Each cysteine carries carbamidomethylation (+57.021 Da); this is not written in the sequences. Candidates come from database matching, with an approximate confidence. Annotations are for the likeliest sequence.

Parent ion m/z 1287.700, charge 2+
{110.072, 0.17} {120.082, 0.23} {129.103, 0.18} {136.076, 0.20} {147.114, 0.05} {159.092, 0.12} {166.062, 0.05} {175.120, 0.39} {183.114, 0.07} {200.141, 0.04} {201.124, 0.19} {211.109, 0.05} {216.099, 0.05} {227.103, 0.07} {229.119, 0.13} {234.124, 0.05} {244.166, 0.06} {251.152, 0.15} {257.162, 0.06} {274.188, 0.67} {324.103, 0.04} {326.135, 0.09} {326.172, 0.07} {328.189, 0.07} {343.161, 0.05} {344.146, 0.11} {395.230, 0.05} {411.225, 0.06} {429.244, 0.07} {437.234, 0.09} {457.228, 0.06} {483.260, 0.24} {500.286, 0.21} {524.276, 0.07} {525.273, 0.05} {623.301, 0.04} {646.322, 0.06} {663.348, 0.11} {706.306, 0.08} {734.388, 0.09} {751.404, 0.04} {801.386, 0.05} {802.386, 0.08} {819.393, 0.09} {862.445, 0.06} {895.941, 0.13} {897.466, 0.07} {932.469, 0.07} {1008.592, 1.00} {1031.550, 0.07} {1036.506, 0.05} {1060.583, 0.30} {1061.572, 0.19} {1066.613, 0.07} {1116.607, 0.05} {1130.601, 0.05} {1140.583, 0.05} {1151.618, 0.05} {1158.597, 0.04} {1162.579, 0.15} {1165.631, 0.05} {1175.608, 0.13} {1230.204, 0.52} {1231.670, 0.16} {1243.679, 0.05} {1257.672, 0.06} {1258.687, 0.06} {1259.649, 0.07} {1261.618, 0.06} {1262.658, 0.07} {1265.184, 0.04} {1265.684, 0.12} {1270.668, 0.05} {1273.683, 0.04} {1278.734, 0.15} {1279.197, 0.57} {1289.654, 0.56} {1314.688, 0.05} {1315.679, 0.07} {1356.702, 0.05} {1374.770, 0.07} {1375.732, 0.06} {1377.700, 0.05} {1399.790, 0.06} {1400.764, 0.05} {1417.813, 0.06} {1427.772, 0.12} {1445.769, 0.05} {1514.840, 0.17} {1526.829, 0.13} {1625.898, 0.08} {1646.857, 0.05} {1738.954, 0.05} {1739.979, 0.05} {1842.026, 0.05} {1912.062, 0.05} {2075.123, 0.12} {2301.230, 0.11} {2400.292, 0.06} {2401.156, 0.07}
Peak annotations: 175.120 -> y1 +R; 274.188 -> y2 +V; 500.286 -> y4 +PE; 663.348 -> y5 +Y; 734.388 -> y6 +A; 862.445 -> y7 +Q; 1060.583 -> y9 +VV; 1175.608 -> y10 +D; 1008.592 -> y17²⁺; 1230.204 -> y21²⁺; 229.119 -> b2 +DI; 343.161 -> b3 +N; 706.306 -> b6 +TDF; 819.393 -> b7 +L; 932.469 -> b8 +L; 1031.550 -> b9 +V; 1130.601 -> b10 +V; 1399.790 -> b12 +LR; 1514.840 -> b13 +D; 1912.062 -> b17; 2075.123 -> b18 +Y; 2301.230 -> b20 +PE; 2400.292 -> b21 +V; 257.162 -> y2-NH3; 483.260 -> y4-NH3; 646.322 -> y5-NH3; 1158.597 -> y10-NH3; 1314.688 -> y11-NH3; 1427.772 -> y12-NH3; 1526.829 -> y13-NH3; 1625.898 -> y14-NH3; 211.109 -> b2-H2O; 326.135 -> b3-NH3; 801.386 -> b7-H2O; 201.124 -> a2; 1279.197 -> parent-NH3²⁺; 216.099 -> internal-NT; 227.103 -> internal-PE; 326.172 -> internal-PEV; 120.082 -> Imm-F; 136.076 -> Imm-Y
Leading candidate: DINTDFLLVVLRDVVQAYPEVR
Confidence: 99%
Modified residues: none; Molecular formula: C117H188N30O35; Calculated mass: 2573.3853 Da; Backbone bonds with an ion: 17 of 21; Protein's organism: Homo sapiens; Order not shown by the fragments: T4-D5, L11-R12, P19-E20

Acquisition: Origin (species): Homo sapiens. Proteins were proteolysed with trypsin. Fragmented by HCD.